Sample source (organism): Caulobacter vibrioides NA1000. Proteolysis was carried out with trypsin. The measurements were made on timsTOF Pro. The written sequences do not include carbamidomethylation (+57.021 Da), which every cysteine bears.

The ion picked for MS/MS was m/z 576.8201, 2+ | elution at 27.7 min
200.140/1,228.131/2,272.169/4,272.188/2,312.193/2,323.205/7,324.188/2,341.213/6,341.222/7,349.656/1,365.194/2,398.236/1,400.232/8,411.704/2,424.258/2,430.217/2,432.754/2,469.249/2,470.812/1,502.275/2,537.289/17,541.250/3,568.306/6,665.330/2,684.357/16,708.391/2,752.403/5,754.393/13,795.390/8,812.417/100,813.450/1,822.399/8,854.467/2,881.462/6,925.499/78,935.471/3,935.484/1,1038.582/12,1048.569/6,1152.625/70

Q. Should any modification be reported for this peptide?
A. No, there is none to report.

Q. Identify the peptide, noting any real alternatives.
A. NLIGAFHQPR
Reliability: 99%
Could also be: none found

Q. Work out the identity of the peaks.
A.
812.417,y7
925.499,y8
1152.625,precursor
537.289,y4
684.357,y5
1038.582,y9
400.232,y3
795.390,y7-NH3
341.222,b3
323.205,b3-H2O
881.462,b8
568.306,precursor-NH3 2+
272.169,y2
228.131,b2
324.188,b3-NH3
200.140,a2
398.236,b4

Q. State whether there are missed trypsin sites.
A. Missed sites: 0.

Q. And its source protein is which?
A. 3-dehydroquinate synthase (aroB, B8H332), residues 155 to 164.

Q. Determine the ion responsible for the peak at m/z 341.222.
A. At m/z 341.222 the ion is b3, which denotes the first 3 residues (NLI), charge 1+.

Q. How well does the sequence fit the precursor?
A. The calculated m/z is 576.8173, so the error is +4.9 ppm.